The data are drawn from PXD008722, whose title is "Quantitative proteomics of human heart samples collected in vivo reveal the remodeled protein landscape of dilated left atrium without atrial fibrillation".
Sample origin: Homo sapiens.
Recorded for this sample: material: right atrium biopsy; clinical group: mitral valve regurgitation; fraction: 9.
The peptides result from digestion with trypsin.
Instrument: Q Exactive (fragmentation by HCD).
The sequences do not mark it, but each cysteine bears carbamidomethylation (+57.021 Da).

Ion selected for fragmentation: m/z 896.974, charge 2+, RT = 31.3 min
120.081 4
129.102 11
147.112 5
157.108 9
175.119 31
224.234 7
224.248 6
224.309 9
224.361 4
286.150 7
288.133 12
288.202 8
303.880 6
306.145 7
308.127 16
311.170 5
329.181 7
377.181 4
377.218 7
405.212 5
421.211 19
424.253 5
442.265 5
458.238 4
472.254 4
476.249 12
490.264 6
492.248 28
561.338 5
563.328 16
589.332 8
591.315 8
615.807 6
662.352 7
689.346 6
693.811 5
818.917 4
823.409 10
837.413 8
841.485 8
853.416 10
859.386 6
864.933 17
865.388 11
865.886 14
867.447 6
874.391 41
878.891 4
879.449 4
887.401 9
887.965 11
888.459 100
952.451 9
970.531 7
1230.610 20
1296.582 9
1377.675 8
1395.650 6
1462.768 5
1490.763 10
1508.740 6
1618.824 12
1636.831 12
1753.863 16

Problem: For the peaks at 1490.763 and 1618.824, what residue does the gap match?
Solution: With a residue mass of 128.059, glutamine (Q) matches the gap of 128.061.

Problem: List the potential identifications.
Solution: RKLVSQEEMEFIQR
Probability: 99%
Also possible: none found

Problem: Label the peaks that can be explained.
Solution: 175.119 is y(1), 563.328 is y(4), 823.409 is y(6), 952.451 is y(7), 1296.582 is y(10), 1395.650 is y(11), 1508.740 is y(12), 1636.831 is y(13), 818.917 is y(13)²⁺, 841.485 is b(7), 970.531 is b(8), 1230.610 is b(10), 615.807 is b(10)²⁺, 1377.675 is b(11), 689.346 is b(11)²⁺, 1490.763 is b(12), 1618.824 is b(13), 157.108 is y(1)-H2O, 286.150 is y(2)-NH3, 1462.768 is a(12), 887.965 is parent-H2O²⁺, 888.459 is parent-NH3²⁺, 120.081 is F immonium

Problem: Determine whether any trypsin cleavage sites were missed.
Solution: 2, namely after R1 and K2.

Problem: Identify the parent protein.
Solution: Alpha-ketoglutarate dehydrogenase component 4 (KGD4, P82909), residues 86 to 99.

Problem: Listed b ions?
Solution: b7, b8, b10, b11, b12 and b13.

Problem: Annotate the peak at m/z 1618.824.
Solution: The ion at m/z 1618.824 is b(13), corresponding to the first 13 residues (RKLVSQEEMEFIQ), charge 1+.